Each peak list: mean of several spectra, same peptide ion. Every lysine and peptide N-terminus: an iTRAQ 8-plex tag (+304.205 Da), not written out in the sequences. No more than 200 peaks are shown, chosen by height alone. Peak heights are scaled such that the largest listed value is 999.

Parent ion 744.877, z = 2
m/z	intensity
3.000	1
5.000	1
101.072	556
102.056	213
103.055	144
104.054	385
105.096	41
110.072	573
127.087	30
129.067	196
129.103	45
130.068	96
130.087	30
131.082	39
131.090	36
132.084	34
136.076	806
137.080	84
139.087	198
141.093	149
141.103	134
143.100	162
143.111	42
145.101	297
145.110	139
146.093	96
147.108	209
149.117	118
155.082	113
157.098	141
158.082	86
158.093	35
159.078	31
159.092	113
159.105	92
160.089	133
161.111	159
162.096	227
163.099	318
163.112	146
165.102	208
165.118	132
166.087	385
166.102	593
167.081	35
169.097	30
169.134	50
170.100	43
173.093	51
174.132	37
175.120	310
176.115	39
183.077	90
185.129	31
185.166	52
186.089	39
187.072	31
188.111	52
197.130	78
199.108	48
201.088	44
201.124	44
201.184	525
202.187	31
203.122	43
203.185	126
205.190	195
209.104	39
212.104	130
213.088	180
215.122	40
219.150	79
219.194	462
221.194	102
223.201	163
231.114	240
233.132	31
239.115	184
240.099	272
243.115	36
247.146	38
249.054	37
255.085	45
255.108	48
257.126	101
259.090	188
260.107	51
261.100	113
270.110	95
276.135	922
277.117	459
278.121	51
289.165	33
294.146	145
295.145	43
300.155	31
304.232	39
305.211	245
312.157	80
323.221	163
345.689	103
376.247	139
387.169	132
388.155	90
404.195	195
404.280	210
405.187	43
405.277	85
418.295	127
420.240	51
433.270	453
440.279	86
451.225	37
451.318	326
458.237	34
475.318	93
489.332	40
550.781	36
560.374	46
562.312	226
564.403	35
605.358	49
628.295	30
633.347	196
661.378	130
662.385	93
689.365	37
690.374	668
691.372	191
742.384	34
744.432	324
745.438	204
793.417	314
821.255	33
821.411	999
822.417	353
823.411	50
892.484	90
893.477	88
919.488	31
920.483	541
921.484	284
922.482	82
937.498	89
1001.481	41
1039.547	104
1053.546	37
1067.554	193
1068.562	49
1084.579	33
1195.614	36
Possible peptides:
1. QEAGMVFQQF (0.99)
Calculated mass: 1487.7386 Da | Cleavages seen: 9 of 9 | From protein: Glutamine transport ATP-binding protein GlnQ (glnQ, P10346) | Organism: Escherichia coli
Identified fragments:
- 821.411: b5
- 276.135: y2-H2O
- 690.374: b4
- 101.072: immonium Q
- 920.483: b6
- 277.117: y2-NH3
- 433.270: b1
- 166.087: y1
- 104.054: immonium M
- 822.417: b5 isotope
- 793.417: a5
- 921.484: b6 isotope
- 305.211: tag ion
- 562.312: b2
- 102.056: immonium E
- 633.347: b3
- 404.195: y3-H2O
- 1067.554: b7
- 691.372: b4 isotope
- 294.146: y2
- 1039.547: a7
- 662.385: a4
- 892.484: a6
- 893.477: a6 isotope
- 405.277: a1
- 922.482: b6 2nd isotope
- 278.121: y2-NH3 isotope
- 260.107: internal-AGM
- 823.411: b5 2nd isotope
- 1068.562: b7 isotope
- 605.358: a3
- 405.187: y3-NH3
- 295.145: y2 isotope
- 1195.614: b8

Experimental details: The specimen is from Escherichia coli. Tandem mass spectra were obtained by HCD.